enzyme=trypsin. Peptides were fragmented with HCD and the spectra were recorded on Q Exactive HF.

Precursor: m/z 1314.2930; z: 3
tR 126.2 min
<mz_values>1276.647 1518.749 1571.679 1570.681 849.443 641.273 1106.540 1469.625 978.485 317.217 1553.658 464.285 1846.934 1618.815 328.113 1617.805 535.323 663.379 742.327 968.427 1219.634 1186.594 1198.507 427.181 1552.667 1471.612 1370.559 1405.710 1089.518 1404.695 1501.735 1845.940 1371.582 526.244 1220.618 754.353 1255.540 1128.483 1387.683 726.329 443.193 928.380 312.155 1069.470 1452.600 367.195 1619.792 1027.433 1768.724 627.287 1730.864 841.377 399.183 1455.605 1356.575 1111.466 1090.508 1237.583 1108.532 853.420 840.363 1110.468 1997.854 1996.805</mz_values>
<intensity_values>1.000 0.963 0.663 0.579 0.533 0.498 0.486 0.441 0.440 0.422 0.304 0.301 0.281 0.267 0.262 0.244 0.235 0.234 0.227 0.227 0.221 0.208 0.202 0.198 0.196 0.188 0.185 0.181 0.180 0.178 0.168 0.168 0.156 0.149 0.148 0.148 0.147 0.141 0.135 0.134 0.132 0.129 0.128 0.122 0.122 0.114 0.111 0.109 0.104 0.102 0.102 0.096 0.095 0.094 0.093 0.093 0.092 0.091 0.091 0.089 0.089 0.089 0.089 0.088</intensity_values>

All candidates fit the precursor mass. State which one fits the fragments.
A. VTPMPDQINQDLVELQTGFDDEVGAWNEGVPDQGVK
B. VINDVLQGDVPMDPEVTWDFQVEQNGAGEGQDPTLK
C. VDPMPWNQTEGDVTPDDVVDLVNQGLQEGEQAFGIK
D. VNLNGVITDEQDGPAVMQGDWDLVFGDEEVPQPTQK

C, namely VDPMPWNQTEGDVTPDDVVDLVNQGLQEGEQAFGIK. b and y ion matches: 0 for A, 1 for B, 24 for C and 0 for D.

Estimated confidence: 0.99
Interpreted peaks:
312.155  b3
317.217  y3
328.113  int(PDD)
427.181  int(PDDV)
443.193  b4
464.285  y4
535.323  y5
627.287  int(PWNQT)
641.273  int(PDDVVD)
663.379  y6
726.329  b6
840.363  b7
849.443  y8
968.427  b8
978.485  y9
1069.470  b9
1089.518  y10-NH3
1106.540  y10
1198.507  b10
1219.634  y11
1255.540  b11
1276.647  y12
1370.559  b12
1387.683  y13-NH3
1404.695  y13
1405.710  y13 iso1
1452.600  b13-NH3
1469.625  b13
1501.735  y14-NH3
1518.749  y14
1552.667  b14-H2O
1553.658  b14-NH3
1570.681  b14
1571.679  b14 iso1
1617.805  y15
1618.815  y15 iso1
1845.940  y17
1846.934  y17 iso1